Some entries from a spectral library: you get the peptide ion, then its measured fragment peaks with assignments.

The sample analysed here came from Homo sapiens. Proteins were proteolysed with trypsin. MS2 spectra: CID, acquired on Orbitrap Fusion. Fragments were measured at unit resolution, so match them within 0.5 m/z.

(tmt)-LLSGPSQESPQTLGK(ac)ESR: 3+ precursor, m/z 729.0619
262.16:4.9 = y_2
309.24:2.4
376.17:2.7
384.12:2.9
391.29:9.5 = y_3
392.46:2.8 = y_3 13C
447.87:5.6
456.31:15.2 = b_2
457.40:3.9 = b_2 13C
503.75:2.7
512.59:11.7
513.57:2.7
514.41:2.9
520.21:8.0
521.37:32.6 = b_8^2
529.53:53.3 = y_9^2 or y_14^3
543.30:5.6
544.29:2.8
547.40:4.9
555.88:11.1 = b_9-H2O^2
561.26:5.9 = y_4
564.59:20.3
565.39:12.9
573.03:22.0 = y_10^2
586.53:4.1
600.37:9.8 = b_4
601.25:4.0
604.23:5.1
604.96:3.2
614.02:2.4
618.35:63.9 = y_5
619.39:16.0 = y_5 13C
620.32:5.4
621.37:2.8
637.28:4.2 = y_11^2
638.32:4.6
655.44:2.5
666.97:2.4
668.19:5.5
668.93:2.9
673.33:5.3
677.01:3.5
677.84:4.3
686.36:2.7
690.18:2.6
692.37:2.9
693.14:2.3
693.87:3.8
695.10:2.7
696.22:6.8
697.39:20.8 = b_5
699.07:2.6
700.50:3.0
701.61:6.2
702.29:3.3
702.99:2.5
704.78:3.8
705.51:3.0
707.61:6.1
708.40:13.7
709.60:4.9
711.40:32.9
713.46:6.2
714.50:3.7
715.39:2.8
717.32:40.1
718.36:5.2
719.20:21.8
720.76:5.7
759.61:2.5
766.70:12.5
775.69:100.0 = b_13-H2O^2
784.56:19.9 = b_6 or b_13^2
785.41:5.1
804.80:3.6
806.12:2.7
812.92:4.7
813.62:3.8
832.43:10.1 = y_7
879.04:3.3
879.81:6.4
888.59:11.2
889.57:3.3
898.37:16.2 = b_15^2
912.52:6.5 = b_7
914.33:2.5
953.84:2.8
962.57:6.7
1006.45:3.0
1039.55:3.5
1040.60:3.2
1041.65:12.3 = b_8
1042.76:3.1 = b_8 13C
1057.48:18.4 = y_9
1058.53:10.2 = y_9 13C
1128.59:21.6 = b_9
1129.60:11.4 = b_9 13C
1130.74:3.1
1144.52:5.1 = y_10
1145.61:4.6 = y_10 13C
Estimated confidence: confident, 99%

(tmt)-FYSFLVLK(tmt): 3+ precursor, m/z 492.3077
177.50:1.8
185.12:1.6
199.33:2.4
213.18:2.0
221.24:4.0
230.14:5.6
243.28:2.6
245.16:4.1
248.22:1.7
250.14:3.4
251.04:1.7
265.07:2.5
285.02:2.6
285.96:4.1
288.34:2.2
294.77:12.0 = y_3^2
324.72:1.6
331.25:3.6
333.22:1.8
334.21:2.5
342.31:1.8
351.21:3.9
355.87:6.1
365.08:1.7
366.09:2.7
367.14:12.3
374.06:6.2
375.17:3.7
376.28:89.6 = y_1
378.42:3.1
379.24:1.6
386.25:1.7
388.03:3.8
393.28:3.9
400.17:3.8
410.23:3.4
418.23:1.7
420.87:2.1
425.81:1.7
428.09:2.4
429.79:6.6
431.77:2.4
432.82:2.1
434.99:4.2
436.21:2.8
439.20:7.1
443.36:4.2
444.37:49.5 = b_5^2
445.31:2.3
446.09:2.7
446.97:2.0
447.61:2.1
448.36:3.1
450.53:1.7
454.74:2.0
455.93:4.3
456.73:2.8
457.56:4.8
459.18:2.1
460.42:1.7
462.30:1.6
464.21:3.6
465.48:8.5
468.93:1.7
469.96:4.4
471.01:5.1
471.75:6.8
474.40:33.6
476.19:3.8
477.96:3.0
479.76:5.0
480.58:2.1
482.41:3.0
483.59:26.3
485.52:2.3
486.40:1.6
489.31:5.8 = y_2
511.23:2.0
520.59:2.4
549.70:7.4
550.48:100.0 = b_7^2
551.53:2.2
563.19:3.0
568.84:1.8
588.42:16.2 = y_3
589.40:2.2 = y_3 13C
591.15:2.0
594.30:2.4
648.16:2.1
650.61:1.6
656.21:1.9
682.13:1.8
710.29:4.0
765.35:4.5
774.24:21.7 = b_4
775.29:4.1 = b_4 13C
886.38:1.7
887.36:31.3 = b_5
888.44:8.7 = b_5 13C
986.69:11.6 = b_6
Estimated confidence: probable, 85%
Lower-ranked matches: (tmt)-LEMGNLVLK(tmt) (unlikely, 10%)

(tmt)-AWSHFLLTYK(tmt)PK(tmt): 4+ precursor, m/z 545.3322
230.33:6.1
315.33:4.9
333.35:6.5
342.43:32.1
347.51:16.6
354.05:8.3
356.38:48.2 = b_4^2
365.19:13.7
376.27:13.7 = y_1
415.89:28.7 = y_3^2
417.37:4.8
420.21:7.8
427.79:11.3
430.05:89.5 = b_5^2
444.27:4.9
447.48:6.4
460.21:10.0
461.12:5.9
463.18:17.7
471.28:5.3
472.08:9.7
473.26:51.7 = y_2
474.57:18.7
483.01:10.4
484.19:4.8
486.50:100.0 = b_6^2
491.39:5.2
493.99:5.3
497.61:40.5 = y_4^2
499.03:4.6
503.98:9.8
505.27:5.7
506.43:6.8
509.75:10.7
512.46:7.6
515.18:6.7
520.12:7.7
523.69:7.0
524.63:15.5
525.92:13.7
527.30:26.1
528.16:5.8
529.28:29.8
530.32:20.4
531.24:9.4
532.87:5.1
533.58:7.7
534.41:15.1
535.51:10.1
536.63:60.4
539.05:9.9
559.01:6.5
563.47:6.1
564.41:5.9
566.00:5.6
569.47:41.8 = b_10^3
570.50:6.7
573.84:27.4
575.29:7.0
576.45:5.1
584.59:17.7
593.11:5.2
595.74:8.9
597.34:24.1
598.42:8.1
601.84:7.2
604.59:88.8 = y_6^2
605.59:9.7
607.24:17.2
608.20:10.3
611.29:10.4
616.13:12.0
617.13:6.4
618.26:7.9
622.53:6.0
629.99:7.0
637.18:8.9
641.80:5.6
652.10:12.7
661.24:94.5 = y_7^2
665.82:6.0
668.58:5.4
670.34:12.1
671.18:17.3
672.62:11.7
673.61:7.0
674.58:11.2
706.29:4.7
707.27:4.6
711.29:16.2 = b_4
725.52:10.5
726.48:9.2
727.51:9.6
728.44:5.2
734.38:16.7 = y_8^2
735.16:22.4
736.72:8.3
791.67:13.5
834.54:6.4
835.50:4.7
Estimated confidence: confident, 99%

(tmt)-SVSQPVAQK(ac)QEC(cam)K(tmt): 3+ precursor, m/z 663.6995
230.22:6.7
299.10:5.2
364.77:10.0 = y_6^3 or b_5^2
376.17:20.2 = y_1
377.25:5.3 = y_1 13C
388.24:6.9
397.15:6.2
400.13:6.4
410.37:3.2
411.18:3.6
414.14:12.7 = b_6^2
416.16:2.9 = b_2
417.24:3.1
427.20:5.4
428.18:3.3
445.61:3.9
449.70:13.3 = b_7^2
482.32:23.4 = y_5^2
498.07:4.7
503.15:3.4 = b_3
504.31:3.8
513.87:3.9
528.43:2.9
530.09:2.8
530.82:3.1
536.21:37.6 = y_2
537.60:18.3
546.09:27.2 = y_6^2
547.27:2.9
548.22:28.6
558.21:3.7
563.82:7.5
564.92:4.5
566.09:3.3
571.32:2.8
572.12:3.8
573.26:11.2 = y_7-NH3^2 or y_7-H2O^2
574.33:3.6
581.90:34.1 = y_7^2
583.31:5.5
586.03:3.2
588.44:5.0
590.26:4.9
597.98:3.5
598.93:100.0 = b_9^2
605.06:8.2
607.35:5.0
609.43:3.8
614.48:16.0
619.33:3.3
621.03:2.8
623.61:8.0
627.30:18.2
628.15:3.7
630.24:15.6
631.56:72.4 = y_8^2
637.10:4.0
638.54:18.6
641.40:15.2
642.68:15.5
644.78:3.8
645.57:43.3
647.57:31.5
649.14:7.7
651.91:8.1
654.53:32.4
655.72:3.1
657.35:2.9
671.23:3.1
679.91:17.6 = y_9^2
694.23:7.1
727.48:43.1 = b_11^2
755.48:2.8
768.38:3.4
793.36:34.8 = y_4
794.38:5.0 = y_4 13C
807.45:4.3
822.17:3.7
823.36:6.0
826.58:3.3
827.63:35.6 = b_6
898.49:19.9 = b_7
899.46:4.7 = b_7 13C
916.01:3.3
917.35:7.1
950.55:3.9
963.48:12.1 = y_5
964.49:3.6 = y_5 13C
1026.52:17.6 = b_8
1027.70:4.6 = b_8 13C
1043.88:7.2
1091.59:3.5 = y_6
1096.60:3.5
1162.69:6.4 = y_7
1167.47:2.9
1168.50:9.1
1169.52:7.9
1170.67:5.7
1171.78:10.7
1196.71:8.7 = b_9
Estimated confidence: confident, 99%

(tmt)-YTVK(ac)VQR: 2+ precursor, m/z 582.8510
175.27:10.5
228.02:4.3
230.24:27.8
248.31:7.8
268.06:4.6
269.01:7.8
286.06:10.6 = y_2-NH3
303.15:4.1 = y_2
335.05:4.5
365.24:12.7 = a_1
368.28:10.0
382.30:14.3 = b_4^2
385.12:4.8
393.19:28.9 = b_1
401.56:5.0
402.34:6.7 = y_3
432.10:6.8
446.64:4.6
450.47:4.0
463.24:4.1
466.32:5.9 = a_2
476.26:5.0 = b_2-H2O
486.72:3.7
489.06:4.0
494.24:22.1 = b_2
495.83:8.5 = b_6^2
501.48:6.1
509.71:4.6
516.87:5.1
518.02:6.6
523.25:5.6
524.74:7.2
528.66:4.7
529.53:4.3
530.33:5.0
531.12:6.5
532.45:4.1
534.26:4.5
535.57:4.4
537.51:7.0
538.42:8.2
543.93:7.0
545.23:10.0
547.21:8.1
548.32:6.3
549.27:5.7
550.80:39.5
551.88:4.8
552.75:6.6
554.87:4.7
555.85:4.7
556.86:4.0
558.03:5.0
559.77:10.9
560.86:49.3
561.84:56.8
562.72:6.5
563.48:9.7
564.19:4.7
565.67:47.9
568.16:11.3
569.22:6.6
570.20:12.8
571.00:7.7
572.24:35.2 = y_4
573.31:5.9 = y_4 13C
573.98:100.0 = parent-H2O^2
575.20:5.6
576.80:16.7
593.30:14.7 = b_3
594.86:4.0
610.35:21.9
660.46:6.9
671.40:16.6 = y_5
672.30:3.7 = y_5 13C
677.49:3.9
685.67:4.9
688.94:5.0
694.37:7.6
725.31:7.1
734.33:6.4
735.35:3.8
750.13:4.8
763.40:64.5 = b_4
764.50:4.3 = b_4 13C
772.35:58.1 = y_6
773.46:5.4 = y_6 13C
786.45:3.8
794.93:18.0
796.21:12.2
862.46:53.0 = b_5
935.50:23.4
936.47:4.2
962.68:5.6
990.48:33.2 = b_6
1006.45:31.8
1007.51:54.4
1008.53:21.2
1009.51:49.9
1010.64:20.2
Estimated confidence: confident, 99%